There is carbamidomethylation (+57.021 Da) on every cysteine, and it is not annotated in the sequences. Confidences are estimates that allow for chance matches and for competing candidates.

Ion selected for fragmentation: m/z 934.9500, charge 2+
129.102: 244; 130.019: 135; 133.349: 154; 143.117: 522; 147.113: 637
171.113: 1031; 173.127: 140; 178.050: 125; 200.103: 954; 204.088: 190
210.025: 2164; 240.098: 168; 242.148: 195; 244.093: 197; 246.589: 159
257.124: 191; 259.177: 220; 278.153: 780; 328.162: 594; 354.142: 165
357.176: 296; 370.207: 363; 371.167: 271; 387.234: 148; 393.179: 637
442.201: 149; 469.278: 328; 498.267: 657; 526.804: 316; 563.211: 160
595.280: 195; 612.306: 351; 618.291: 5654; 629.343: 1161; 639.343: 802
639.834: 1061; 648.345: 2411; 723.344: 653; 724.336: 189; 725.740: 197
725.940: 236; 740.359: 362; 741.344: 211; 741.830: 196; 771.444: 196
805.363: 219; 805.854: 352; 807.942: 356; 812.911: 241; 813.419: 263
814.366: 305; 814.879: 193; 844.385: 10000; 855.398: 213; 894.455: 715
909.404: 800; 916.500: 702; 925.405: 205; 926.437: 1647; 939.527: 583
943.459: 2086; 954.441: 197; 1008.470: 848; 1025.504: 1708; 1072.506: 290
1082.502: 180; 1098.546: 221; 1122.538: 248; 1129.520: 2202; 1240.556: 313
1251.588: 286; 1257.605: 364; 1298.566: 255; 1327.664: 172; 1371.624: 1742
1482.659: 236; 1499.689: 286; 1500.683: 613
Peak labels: 129.102 = y1-18 | 143.117 = a2 | 147.113 = y1 | 171.113 = b2 | 200.103 = int. AQ | 242.148 = b3 | 244.093 = int. QD | 257.124 = int. QQ | 278.153 = y2 | 328.162 = int. AQQ | 370.207 = b4 | 371.167 = int. QQN | 393.179 = y3 | 442.201 = int. AQQN | 498.267 = b5 | 595.280 = b6-17 | 612.306 = b6 | 618.291 = y5 | 723.344 = b7-17 | 740.359 = b7 | 741.344 = y13-18^2+ | 741.830 = y13-17^2+ | 805.363 = y14-18^2+ | 805.854 = y14-17^2+ | 814.366 = y14^2+ | 844.385 = y7 | 909.404 = b9-17 | 926.437 = b9 | 943.459 = y8 | 1008.470 = b10-17 | 1025.504 = b10 | 1072.506 = y9 | 1122.538 = b11 | 1129.520 = y10 | 1240.556 = y11-17 | 1251.588 = b12 | 1371.624 = y12 | 1482.659 = y13-17 | 1499.689 = y13
Proposed peptide: AVAQQNQGEVPEPQDMK
Confidence: confident, 99%
Also possible: none found
Molecular formula: C77H125N23O29S; Calculated monoisotopic mass: 1867.8734 Da; Precursor mass error: +6.4 ppm; Bonds covered: 14 of 16

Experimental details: The biological source of the sample is Homo sapiens. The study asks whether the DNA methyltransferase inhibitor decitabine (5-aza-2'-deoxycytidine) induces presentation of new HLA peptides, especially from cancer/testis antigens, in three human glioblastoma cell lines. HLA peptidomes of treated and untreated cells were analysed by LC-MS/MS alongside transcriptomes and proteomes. HLA peptides isolated from glioblastoma cell lines with or without decitabine treatment; LC-MS/MS on Q Exactive instruments. Conditions of this sample: material: glioblastoma cell line cells. The method of fragmentation was HCD.